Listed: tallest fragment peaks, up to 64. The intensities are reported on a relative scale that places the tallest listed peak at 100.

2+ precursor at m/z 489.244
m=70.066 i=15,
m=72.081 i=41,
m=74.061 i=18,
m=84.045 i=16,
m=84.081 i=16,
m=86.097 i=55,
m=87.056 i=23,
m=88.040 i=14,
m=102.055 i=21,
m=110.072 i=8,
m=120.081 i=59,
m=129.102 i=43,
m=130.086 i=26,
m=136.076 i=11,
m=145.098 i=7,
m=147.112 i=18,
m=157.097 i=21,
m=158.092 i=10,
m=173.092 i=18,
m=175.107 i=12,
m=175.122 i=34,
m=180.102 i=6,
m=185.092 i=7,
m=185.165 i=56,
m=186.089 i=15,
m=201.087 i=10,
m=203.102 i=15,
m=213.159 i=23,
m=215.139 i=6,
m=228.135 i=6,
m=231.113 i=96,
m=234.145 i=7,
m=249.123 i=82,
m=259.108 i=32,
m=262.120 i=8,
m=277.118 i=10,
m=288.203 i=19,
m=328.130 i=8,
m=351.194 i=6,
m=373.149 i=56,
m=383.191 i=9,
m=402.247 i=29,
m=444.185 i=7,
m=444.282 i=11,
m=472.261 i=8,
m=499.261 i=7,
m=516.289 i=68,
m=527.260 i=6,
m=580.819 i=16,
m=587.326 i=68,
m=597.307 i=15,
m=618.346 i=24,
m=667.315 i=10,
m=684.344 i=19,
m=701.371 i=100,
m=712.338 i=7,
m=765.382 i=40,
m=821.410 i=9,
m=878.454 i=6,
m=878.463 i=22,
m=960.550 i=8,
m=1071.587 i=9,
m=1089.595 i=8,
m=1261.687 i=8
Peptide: EFNANNIR (confidence 99%)
Modified residues: none; Molecular formula: C41H64N14O14; Share of listed intensity explained: 51%; Cleavages seen: 6 of 7; Precursor neutral mass: 976.473 Da; Order taken from the database: E1-F2
Fragment matches:
m=70.066 i=15 (unassigned),
m=72.081 i=41 (unassigned),
m=74.061 i=18 (unassigned),
m=84.045 i=16 (Imm-E-H2O),
m=84.081 i=16 (unassigned),
m=86.097 i=55 (Imm-L/I),
m=87.056 i=23 (Imm-N),
m=88.040 i=14 (unassigned),
m=102.055 i=21 (a1),
m=110.072 i=8 (unassigned),
m=120.081 i=59 (Imm-F),
m=129.102 i=43 (unassigned),
m=130.086 i=26 (unassigned),
m=136.076 i=11 (unassigned),
m=145.098 i=7 (unassigned),
m=147.112 i=18 (unassigned),
m=157.097 i=21 (unassigned),
m=158.092 i=10 (y1-NH3),
m=173.092 i=18 (unassigned),
m=175.107 i=12 (unassigned),
m=175.122 i=34 (y1),
m=180.102 i=6 (unassigned),
m=185.092 i=7 (unassigned),
m=185.165 i=56 (unassigned),
m=186.089 i=15 (int(NA)),
m=201.087 i=10 (unassigned),
m=203.102 i=15 (unassigned),
m=213.159 i=23 (unassigned),
m=215.139 i=6 (unassigned),
m=228.135 i=6 (int(NI)),
m=231.113 i=96 (unassigned),
m=234.145 i=7 (unassigned),
m=249.123 i=82 (a2),
m=259.108 i=32 (b2-H2O),
m=262.120 i=8 (int(FN)),
m=277.118 i=10 (b2),
m=288.203 i=19 (y2),
m=328.130 i=8 (unassigned),
m=351.194 i=6 (unassigned),
m=373.149 i=56 (b3-H2O),
m=383.191 i=9 (unassigned),
m=402.247 i=29 (y3),
m=444.185 i=7 (b4-H2O),
m=444.282 i=11 (unassigned),
m=472.261 i=8 (unassigned),
m=499.261 i=7 (y4-NH3),
m=516.289 i=68 (y4),
m=527.260 i=6 (unassigned),
m=580.819 i=16 (unassigned),
m=587.326 i=68 (y5),
m=597.307 i=15 (unassigned),
m=618.346 i=24 (unassigned),
m=667.315 i=10 (unassigned),
m=684.344 i=19 (y6-NH3),
m=701.371 i=100 (y6),
m=712.338 i=7 (unassigned),
m=765.382 i=40 (unassigned),
m=821.410 i=9 (unassigned),
m=878.454 i=6 (unassigned),
m=878.463 i=22 (unassigned),
m=960.550 i=8 (unassigned),
m=1071.587 i=9 (unassigned),
m=1089.595 i=8 (unassigned),
m=1261.687 i=8 (unassigned)

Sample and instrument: Taxon: Arabidopsis thaliana. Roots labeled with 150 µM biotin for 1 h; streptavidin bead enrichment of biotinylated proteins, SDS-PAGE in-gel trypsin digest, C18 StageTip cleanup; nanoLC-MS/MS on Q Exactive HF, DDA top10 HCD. The sample: strain: Col-0; material: root; treatment: biotin 150 µM, 1 h; extract: streptavidin pull-down of biotinylated proteins. Enzyme used for proteolysis: trypsin. Spectra from Q Exactive HF. Where isotope peaks gave a fragment's charge, it was converted to its singly charged m/z.